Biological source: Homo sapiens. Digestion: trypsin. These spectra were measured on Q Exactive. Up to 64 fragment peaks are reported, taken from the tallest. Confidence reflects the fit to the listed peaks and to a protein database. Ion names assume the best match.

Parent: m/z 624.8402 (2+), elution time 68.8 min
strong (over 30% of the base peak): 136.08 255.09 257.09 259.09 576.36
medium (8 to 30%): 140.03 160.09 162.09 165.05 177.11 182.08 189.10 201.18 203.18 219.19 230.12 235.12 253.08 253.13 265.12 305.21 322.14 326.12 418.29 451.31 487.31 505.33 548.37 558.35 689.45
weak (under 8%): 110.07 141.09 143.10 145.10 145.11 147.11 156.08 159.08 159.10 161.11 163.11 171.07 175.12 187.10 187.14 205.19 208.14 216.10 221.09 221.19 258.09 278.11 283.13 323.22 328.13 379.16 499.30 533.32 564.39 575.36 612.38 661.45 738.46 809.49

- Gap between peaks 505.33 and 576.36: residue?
  The residue mass of alanine (A) is 71.04, which matches the gap of 71.03.

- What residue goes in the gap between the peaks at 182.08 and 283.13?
  Here the gap is 101.05, a match for threonine (T) with its residue mass of 101.05.

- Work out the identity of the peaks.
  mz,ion
182.08,y1
283.13,y2
418.29,b1
505.33,b2
576.36,b3
689.45,b4
265.12,y2-H2O
322.14,y3-H2O
379.16,y4-H2O
487.31,b2-H2O
558.35,b3-H2O
548.37,a3
661.45,a4
216.10,internal GGT
278.11,internal YGG
136.08,immonium Y
305.21,intact tag

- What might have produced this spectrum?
  [+304.2054]-LSAIYGGTY 0.99